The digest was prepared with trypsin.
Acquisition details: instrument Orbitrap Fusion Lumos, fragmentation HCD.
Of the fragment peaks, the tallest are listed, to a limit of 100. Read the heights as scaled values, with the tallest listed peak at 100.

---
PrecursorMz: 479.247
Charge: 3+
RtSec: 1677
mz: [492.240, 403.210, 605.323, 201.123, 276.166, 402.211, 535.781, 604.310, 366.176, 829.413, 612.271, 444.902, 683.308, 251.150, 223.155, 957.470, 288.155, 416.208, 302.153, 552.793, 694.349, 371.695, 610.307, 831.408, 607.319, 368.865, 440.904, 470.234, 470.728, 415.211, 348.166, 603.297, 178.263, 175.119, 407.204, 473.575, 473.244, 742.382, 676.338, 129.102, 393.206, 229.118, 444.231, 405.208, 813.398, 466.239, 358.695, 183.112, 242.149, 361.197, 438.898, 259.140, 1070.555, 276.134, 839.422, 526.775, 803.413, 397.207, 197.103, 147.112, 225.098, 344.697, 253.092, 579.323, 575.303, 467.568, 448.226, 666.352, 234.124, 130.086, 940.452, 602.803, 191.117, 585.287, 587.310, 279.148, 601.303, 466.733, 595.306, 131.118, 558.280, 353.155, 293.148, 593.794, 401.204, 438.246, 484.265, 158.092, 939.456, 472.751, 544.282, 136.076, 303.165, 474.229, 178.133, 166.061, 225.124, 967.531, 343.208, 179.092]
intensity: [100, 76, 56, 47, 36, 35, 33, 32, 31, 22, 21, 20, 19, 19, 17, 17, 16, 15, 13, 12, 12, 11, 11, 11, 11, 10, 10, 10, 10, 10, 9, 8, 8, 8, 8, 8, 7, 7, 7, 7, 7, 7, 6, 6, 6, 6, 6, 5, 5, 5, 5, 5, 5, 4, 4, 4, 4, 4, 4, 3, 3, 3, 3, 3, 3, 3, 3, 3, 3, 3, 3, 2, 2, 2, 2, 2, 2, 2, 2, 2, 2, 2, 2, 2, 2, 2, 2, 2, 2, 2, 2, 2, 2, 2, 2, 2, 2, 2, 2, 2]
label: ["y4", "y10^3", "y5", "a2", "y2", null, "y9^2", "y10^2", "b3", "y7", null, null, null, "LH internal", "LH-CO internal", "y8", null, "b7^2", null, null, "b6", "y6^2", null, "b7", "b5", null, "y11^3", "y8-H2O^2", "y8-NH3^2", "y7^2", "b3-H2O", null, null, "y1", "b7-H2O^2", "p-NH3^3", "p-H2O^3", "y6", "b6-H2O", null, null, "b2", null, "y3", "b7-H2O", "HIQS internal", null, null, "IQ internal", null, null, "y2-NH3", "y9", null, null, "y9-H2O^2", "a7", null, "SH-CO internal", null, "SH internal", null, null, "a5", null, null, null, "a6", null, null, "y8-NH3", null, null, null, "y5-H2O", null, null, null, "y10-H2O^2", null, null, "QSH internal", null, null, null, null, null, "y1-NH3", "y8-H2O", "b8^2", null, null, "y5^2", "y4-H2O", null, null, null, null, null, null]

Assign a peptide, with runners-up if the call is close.
DLHIQSHISETR
Certainty: confident